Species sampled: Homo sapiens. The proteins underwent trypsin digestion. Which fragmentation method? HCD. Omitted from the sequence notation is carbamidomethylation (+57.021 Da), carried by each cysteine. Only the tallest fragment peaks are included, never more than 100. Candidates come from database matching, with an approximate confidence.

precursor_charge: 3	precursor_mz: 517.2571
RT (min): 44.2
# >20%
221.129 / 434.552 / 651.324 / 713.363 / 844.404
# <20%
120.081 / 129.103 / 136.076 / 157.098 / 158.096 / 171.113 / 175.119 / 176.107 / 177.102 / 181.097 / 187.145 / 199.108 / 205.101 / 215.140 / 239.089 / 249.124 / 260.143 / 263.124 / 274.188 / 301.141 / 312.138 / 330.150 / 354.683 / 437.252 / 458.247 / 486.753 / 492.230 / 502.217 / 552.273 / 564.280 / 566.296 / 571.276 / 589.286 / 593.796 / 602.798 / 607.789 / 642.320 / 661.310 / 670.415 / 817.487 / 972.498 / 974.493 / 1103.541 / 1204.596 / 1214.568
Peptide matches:
1. TFPTMKMFEYVR (99%)
Mods: none | Molecular formula: C72H108N16O18S2 | Share of listed intensity explained: 84% | Species: Homo sapiens
Ions assigned: 221.129 -> a2; 651.324 -> y10^2; 844.404 -> y6; 434.552 -> y10^3; 713.363 -> y5; 602.798 -> y9^2; 972.498 -> y7; 120.081 -> Imm-F; 1103.541 -> y8; 437.252 -> y3; 249.124 -> b2; 199.108 -> int(PT); 486.753 -> y7^2; 566.296 -> y4; 552.273 -> y8^2; 171.113 -> int(PT-28); 181.097 -> int(PT-18); 175.119 -> y1; 260.143 -> int(MK); 1204.596 -> y9; 642.320 -> y10-18^2; 312.138 -> int(PTM-18); 458.247 -> int(PTMK); 589.286 -> int(PTMKM); 593.796 -> y9-18^2; 330.150 -> int(PTM); 136.076 -> Imm-Y; 274.188 -> y2; 492.230 -> int(TMKM)